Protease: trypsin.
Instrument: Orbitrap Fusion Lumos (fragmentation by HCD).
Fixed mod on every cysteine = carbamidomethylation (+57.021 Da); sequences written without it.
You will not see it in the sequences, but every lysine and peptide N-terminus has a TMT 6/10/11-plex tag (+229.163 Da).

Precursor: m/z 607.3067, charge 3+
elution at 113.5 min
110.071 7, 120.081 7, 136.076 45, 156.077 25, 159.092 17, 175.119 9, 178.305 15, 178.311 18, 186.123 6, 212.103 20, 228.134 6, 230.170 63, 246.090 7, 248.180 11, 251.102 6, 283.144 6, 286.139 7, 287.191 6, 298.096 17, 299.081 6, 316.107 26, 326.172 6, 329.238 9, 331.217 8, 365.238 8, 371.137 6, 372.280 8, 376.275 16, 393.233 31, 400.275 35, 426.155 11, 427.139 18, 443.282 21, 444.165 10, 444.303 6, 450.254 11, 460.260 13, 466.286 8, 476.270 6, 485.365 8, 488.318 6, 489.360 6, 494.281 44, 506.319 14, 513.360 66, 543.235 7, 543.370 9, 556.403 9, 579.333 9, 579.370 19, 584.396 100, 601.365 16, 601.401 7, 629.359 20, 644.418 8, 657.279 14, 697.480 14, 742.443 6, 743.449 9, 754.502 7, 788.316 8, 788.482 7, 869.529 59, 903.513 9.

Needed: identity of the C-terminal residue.
Histidine [H].

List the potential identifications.
GLLALGDYMNVQCH (confidence 99%)

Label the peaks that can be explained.
110.07: immonium H | 136.08: immonium Y | 156.08: y1+ | 228.13: int VQ | 230.17: cleaved tag | 246.09: int MN | 286.14: int LGD | 287.19: b1+ | 298.10: y2-H2O+ | 316.11: y2+ | 372.28: a2+ | 400.28: b2+ | 426.16: y3-H2O+ | 427.14: y3-NH3+ | 444.17: y3+ | 485.37: a3+ | 513.36: b3+ | 543.24: y4+ | 556.40: a4+ | 584.40: b4+ | 657.28: y5+ | 697.48: b5+ | 754.50: b6+ | 788.32: y6+ | 869.53: b7+

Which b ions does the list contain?
b1, b2, b3, b4, b5, b6 and b7.

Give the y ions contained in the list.
y1, y2, y3, y4, y5 and y6.